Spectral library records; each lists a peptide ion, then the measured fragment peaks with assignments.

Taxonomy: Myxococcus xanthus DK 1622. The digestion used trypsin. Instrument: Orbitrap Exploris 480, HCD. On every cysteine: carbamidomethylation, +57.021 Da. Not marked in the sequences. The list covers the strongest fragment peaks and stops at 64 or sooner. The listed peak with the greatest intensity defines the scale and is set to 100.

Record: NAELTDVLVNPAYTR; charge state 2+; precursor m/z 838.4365
256.093 5
272.172 12
276.166 10 y2
298.104 7 b3-NH3
303.176 6
315.130 71 b3
316.129 5
316.171 6
331.127 5
383.195 5
387.205 11
428.211 25 b4
429.230 5
439.229 8 y3
510.263 5 y4
511.249 6 b5-H2O
515.243 6
527.270 6
529.263 6 b5
574.323 6
607.320 45 y5
614.314 5
626.278 6 b6-H2O
642.351 6
644.290 15 b6
659.375 6
721.362 73 y6
725.354 9 b7-H2O
726.339 10
732.340 6
743.357 18 b7
751.877 10
752.371 14
820.432 85 y7
829.386 17
856.444 10 b8
859.473 7
860.437 5
861.439 6
933.514 95 y8
938.494 6
955.502 6 b9
974.493 10
975.495 14
1032.582 39 y9
1061.542 5
1102.559 9
1103.553 19
1147.612 62 y10
1157.579 6
1173.586 13
1174.594 23
1175.589 23
1230.617 5
1248.659 100 y11
1287.669 7
1288.687 12
1290.639 6
1291.634 6
1358.718 8
1359.715 9
1361.736 47 y12
1474.750 9
1490.788 14 y13
Estimated probability: 99%